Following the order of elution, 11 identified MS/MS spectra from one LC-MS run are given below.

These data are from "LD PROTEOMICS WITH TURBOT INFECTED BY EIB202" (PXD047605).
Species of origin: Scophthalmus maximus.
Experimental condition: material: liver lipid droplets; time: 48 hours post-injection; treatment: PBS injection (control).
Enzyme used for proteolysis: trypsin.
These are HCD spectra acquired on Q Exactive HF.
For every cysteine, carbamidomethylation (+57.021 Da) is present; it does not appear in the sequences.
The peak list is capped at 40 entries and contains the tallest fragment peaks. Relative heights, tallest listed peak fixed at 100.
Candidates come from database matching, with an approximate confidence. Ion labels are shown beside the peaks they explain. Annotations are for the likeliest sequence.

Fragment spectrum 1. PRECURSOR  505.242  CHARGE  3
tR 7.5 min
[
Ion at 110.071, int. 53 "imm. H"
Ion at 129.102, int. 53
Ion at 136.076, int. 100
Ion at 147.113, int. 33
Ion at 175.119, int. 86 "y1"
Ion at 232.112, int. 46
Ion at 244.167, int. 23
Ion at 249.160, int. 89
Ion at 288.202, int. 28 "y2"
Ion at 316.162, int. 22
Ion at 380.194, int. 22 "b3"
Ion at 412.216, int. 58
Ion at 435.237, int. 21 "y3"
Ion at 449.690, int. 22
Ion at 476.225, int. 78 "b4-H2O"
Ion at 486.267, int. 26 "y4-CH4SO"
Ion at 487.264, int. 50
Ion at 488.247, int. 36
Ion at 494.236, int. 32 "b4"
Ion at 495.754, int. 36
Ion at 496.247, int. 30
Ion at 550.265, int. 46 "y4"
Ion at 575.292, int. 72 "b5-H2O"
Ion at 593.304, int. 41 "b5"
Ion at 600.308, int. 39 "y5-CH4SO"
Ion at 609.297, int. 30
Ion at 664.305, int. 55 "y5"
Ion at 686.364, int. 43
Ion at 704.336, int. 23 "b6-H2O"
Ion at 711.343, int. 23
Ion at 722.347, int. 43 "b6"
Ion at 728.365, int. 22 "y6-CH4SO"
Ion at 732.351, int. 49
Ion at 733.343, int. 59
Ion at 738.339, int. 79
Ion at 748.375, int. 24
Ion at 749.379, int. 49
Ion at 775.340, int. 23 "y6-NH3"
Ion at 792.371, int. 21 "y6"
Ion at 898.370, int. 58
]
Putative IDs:
1. EIHNVEQNDM(ox)LR | 99%
Mods: oxidation on M10

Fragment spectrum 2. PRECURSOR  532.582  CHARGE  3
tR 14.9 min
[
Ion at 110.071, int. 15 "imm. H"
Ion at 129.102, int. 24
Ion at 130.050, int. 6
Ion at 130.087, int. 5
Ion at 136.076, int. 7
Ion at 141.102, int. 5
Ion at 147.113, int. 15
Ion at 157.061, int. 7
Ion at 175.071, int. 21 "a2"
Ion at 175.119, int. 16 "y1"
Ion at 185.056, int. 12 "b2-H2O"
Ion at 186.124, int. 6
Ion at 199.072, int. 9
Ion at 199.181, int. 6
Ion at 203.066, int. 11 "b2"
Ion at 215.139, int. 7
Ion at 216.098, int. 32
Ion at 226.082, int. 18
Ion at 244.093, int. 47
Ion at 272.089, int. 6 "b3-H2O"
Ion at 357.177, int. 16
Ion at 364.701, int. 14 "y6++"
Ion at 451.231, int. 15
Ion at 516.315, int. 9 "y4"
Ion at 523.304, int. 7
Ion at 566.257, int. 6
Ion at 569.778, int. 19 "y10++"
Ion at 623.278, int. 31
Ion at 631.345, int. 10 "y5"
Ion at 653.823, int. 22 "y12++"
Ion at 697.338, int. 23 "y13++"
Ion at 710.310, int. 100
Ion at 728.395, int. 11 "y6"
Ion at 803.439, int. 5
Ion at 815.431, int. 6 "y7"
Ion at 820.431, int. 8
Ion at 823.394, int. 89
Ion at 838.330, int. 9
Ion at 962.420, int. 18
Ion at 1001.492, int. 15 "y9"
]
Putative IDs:
1. DSSPAHGESPDEVLR | 99%
Mods: none

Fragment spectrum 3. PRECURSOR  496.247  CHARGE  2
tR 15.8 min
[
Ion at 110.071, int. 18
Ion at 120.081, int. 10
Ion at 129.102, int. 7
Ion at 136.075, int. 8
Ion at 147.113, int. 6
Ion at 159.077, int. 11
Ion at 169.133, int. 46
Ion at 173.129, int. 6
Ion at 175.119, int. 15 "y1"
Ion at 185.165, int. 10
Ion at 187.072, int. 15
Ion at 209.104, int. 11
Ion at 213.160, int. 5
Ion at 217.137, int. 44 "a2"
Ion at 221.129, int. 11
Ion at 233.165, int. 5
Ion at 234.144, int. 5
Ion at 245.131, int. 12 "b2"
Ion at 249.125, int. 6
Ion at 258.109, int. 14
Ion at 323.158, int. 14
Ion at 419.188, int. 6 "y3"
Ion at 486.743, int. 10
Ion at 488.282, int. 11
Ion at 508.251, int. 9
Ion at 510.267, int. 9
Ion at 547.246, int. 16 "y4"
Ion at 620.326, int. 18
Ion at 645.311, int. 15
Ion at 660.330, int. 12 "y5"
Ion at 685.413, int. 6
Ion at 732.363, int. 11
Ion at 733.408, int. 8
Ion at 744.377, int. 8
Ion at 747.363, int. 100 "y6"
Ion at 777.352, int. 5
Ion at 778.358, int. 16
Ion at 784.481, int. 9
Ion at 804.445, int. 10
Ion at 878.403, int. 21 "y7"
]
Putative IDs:
1. LMSLQEDR | 99%
Mods: none
Probable co-eluting peptide: GEALSALDSK (2+, m/z 495.76): y1 (147.113) | b2 (187.072) | y2 (234.144) | b3 (258.109) | y6 (620.326) | y7 (733.408) | y8 (804.445)

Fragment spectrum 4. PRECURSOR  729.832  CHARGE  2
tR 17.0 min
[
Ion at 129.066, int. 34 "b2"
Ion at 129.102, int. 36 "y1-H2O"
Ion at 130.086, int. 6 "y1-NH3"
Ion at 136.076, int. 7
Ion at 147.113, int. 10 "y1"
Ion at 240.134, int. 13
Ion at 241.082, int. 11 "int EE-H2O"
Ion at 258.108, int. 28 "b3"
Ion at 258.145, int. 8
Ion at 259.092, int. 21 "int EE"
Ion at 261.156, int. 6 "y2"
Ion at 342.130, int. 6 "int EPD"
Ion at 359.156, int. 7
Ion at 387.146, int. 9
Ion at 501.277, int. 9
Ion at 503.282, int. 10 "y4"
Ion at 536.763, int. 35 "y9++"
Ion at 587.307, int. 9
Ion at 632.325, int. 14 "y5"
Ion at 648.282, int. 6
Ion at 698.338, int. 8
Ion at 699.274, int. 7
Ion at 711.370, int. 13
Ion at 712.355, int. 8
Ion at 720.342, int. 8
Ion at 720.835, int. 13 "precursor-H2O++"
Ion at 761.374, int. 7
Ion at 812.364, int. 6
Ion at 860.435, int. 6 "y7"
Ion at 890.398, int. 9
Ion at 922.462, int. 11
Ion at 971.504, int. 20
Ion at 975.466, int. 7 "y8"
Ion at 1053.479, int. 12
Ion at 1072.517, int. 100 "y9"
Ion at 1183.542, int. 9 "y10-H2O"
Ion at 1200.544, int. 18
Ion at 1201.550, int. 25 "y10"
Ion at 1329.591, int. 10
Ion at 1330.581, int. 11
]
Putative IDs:
1. GAEEPDEVEELNK | 99%
Mods: none

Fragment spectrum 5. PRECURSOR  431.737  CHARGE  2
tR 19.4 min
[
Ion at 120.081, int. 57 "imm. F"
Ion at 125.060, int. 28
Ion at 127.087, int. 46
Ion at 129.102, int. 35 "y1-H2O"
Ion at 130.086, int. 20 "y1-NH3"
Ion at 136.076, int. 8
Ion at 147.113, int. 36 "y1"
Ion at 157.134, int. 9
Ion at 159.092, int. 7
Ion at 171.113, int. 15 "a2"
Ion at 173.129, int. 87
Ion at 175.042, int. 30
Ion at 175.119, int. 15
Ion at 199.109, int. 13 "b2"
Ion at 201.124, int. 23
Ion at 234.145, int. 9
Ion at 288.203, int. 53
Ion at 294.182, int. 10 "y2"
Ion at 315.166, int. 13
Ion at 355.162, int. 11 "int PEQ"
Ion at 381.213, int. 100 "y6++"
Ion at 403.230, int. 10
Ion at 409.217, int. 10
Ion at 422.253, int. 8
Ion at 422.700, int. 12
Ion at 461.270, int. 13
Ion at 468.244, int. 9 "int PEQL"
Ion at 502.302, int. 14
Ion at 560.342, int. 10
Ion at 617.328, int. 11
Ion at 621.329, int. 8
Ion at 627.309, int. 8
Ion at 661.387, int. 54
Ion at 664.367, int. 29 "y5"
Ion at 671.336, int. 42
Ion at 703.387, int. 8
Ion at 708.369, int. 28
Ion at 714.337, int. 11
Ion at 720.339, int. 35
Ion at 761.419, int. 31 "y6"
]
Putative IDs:
1. TPEQLFK | 95%
Mods: none

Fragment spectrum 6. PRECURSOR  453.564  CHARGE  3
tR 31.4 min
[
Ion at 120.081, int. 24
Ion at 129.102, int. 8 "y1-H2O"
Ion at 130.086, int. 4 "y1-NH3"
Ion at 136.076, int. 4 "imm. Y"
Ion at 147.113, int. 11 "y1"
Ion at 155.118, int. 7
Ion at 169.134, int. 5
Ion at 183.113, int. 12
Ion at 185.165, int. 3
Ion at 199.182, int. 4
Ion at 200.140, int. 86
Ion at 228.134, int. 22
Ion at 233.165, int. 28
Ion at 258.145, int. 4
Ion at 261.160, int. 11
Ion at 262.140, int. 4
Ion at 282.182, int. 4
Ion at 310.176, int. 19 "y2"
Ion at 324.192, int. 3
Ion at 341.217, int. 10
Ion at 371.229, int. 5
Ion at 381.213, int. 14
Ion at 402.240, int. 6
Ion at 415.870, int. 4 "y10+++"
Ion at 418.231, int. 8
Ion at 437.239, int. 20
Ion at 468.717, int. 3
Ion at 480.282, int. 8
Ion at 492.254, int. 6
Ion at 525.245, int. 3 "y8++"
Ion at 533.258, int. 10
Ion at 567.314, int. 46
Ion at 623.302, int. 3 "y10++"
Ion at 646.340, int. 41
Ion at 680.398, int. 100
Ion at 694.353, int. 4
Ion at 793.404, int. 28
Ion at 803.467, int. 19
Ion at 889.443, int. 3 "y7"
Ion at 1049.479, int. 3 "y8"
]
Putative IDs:
1. IPVCVDLHDYK | 90%
Mods: only the fixed ones

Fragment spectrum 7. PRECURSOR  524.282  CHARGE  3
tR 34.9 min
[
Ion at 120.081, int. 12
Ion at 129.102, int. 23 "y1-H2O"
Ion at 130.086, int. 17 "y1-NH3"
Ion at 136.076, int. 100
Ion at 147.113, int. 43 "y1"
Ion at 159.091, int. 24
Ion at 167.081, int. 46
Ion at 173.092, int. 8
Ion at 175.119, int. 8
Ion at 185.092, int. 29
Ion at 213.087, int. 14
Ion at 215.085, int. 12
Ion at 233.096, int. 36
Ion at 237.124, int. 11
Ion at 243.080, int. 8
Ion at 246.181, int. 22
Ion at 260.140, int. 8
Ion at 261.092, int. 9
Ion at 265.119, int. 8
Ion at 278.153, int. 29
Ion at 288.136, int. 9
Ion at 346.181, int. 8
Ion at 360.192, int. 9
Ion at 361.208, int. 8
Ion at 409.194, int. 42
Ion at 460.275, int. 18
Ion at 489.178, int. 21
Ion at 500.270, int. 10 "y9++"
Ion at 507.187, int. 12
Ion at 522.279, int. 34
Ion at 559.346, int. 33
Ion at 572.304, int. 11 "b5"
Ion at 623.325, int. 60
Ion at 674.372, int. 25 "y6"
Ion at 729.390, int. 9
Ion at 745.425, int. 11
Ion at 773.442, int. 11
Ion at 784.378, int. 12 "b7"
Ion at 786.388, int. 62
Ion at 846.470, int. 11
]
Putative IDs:
1. TKEVNPDIGDILEK | 90%
Mods: none
Probable co-eluting peptide: EATWVVDVK (2+, m/z 523.78): y2 (246.181) | y3 (361.208) | y4 (460.275) | y5 (559.346) | y6 (745.425) | y7 (846.470)

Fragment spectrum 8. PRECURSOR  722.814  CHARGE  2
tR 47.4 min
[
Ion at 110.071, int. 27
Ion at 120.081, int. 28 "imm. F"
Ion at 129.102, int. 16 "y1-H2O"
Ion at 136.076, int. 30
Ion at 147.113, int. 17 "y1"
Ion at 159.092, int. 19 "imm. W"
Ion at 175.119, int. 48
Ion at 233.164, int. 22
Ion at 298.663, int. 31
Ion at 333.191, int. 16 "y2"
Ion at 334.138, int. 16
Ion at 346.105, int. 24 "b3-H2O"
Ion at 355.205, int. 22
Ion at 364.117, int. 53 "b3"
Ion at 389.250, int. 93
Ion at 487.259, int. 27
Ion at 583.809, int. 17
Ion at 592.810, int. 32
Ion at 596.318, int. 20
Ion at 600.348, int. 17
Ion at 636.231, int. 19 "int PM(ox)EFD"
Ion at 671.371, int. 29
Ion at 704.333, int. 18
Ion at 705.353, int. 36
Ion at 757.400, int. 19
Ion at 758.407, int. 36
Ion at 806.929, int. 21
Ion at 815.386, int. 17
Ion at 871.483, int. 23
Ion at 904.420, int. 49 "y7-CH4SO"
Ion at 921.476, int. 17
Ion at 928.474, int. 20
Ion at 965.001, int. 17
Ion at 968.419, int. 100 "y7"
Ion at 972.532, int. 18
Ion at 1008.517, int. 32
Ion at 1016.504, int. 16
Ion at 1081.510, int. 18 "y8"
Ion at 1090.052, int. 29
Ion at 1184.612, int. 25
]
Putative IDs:
1. DTM(ox)IPM(ox)EFDWK | 90%
Mods: oxidation on M3 and oxidation on M6

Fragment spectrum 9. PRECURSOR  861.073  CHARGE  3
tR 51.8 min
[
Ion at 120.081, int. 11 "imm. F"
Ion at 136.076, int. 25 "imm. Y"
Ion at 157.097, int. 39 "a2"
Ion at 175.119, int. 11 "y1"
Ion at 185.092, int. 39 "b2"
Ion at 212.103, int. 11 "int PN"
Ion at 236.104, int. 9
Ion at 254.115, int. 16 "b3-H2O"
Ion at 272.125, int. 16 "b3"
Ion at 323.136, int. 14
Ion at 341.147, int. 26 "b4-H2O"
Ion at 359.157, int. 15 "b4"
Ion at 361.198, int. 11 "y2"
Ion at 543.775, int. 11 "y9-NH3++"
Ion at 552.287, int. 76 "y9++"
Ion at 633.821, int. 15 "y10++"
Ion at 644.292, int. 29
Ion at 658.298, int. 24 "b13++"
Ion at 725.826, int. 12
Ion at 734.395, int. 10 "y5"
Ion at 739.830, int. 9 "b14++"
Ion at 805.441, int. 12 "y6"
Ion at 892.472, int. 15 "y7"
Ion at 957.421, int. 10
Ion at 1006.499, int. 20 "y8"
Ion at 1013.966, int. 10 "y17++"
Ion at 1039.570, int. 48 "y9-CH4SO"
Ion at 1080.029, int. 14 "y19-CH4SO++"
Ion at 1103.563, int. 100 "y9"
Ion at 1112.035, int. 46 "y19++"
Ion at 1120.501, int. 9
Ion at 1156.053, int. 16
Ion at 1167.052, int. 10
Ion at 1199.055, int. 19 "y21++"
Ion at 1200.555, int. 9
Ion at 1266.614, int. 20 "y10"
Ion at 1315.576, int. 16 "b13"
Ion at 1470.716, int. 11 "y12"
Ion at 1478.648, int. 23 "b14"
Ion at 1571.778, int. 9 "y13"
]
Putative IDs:
1. SPSSPVSCHATGFYPNSAM(ox)LLWR | 99%
Mods: oxidation on M19

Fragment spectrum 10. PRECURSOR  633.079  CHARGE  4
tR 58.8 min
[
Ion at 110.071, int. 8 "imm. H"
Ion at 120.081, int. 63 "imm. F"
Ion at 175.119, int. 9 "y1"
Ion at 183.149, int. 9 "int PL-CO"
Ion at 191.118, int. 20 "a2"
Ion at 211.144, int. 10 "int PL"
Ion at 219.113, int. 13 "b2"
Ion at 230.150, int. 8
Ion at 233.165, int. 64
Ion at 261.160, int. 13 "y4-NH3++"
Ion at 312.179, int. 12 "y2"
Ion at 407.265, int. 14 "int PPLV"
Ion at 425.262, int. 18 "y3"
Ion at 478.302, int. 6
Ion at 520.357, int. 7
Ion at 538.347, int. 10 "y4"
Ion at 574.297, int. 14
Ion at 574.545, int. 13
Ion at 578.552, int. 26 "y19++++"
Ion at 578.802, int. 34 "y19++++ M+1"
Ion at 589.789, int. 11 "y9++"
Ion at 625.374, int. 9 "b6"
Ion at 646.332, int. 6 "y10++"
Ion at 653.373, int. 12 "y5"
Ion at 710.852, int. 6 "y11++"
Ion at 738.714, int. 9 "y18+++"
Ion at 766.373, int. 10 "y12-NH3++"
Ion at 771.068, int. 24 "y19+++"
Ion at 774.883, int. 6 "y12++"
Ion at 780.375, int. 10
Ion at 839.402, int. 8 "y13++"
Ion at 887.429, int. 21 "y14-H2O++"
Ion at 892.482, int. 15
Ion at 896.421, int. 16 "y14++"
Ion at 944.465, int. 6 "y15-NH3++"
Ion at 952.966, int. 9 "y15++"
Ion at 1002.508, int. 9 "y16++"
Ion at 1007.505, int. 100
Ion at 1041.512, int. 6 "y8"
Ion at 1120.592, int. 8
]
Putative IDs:
1. FAPPLVINEQELHECVDIIHR | 99%
Mods: only the fixed ones

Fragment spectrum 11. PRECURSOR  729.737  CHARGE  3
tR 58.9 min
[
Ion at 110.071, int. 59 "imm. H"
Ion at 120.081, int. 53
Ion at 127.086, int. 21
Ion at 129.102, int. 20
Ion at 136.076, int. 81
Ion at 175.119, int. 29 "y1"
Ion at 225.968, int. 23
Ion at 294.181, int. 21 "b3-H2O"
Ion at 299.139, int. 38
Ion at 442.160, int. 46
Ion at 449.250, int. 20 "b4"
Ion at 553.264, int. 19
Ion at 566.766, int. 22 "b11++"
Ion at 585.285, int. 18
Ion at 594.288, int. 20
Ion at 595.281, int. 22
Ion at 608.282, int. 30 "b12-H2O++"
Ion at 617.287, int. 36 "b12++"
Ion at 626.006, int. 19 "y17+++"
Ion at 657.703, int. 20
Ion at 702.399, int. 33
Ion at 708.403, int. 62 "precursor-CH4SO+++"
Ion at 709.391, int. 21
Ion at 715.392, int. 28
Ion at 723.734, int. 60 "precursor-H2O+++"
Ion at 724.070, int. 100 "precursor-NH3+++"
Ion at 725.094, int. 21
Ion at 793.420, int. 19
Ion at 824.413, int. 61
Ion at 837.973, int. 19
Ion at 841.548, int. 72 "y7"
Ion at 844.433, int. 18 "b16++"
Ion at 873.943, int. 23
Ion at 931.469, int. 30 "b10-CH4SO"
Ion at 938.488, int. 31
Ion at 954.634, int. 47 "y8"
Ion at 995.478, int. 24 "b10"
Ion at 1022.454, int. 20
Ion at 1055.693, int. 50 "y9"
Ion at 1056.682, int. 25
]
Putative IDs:
1. TPLHM(ox)AAAEGHTIIVELLVR | 90%
Mods: oxidation on M5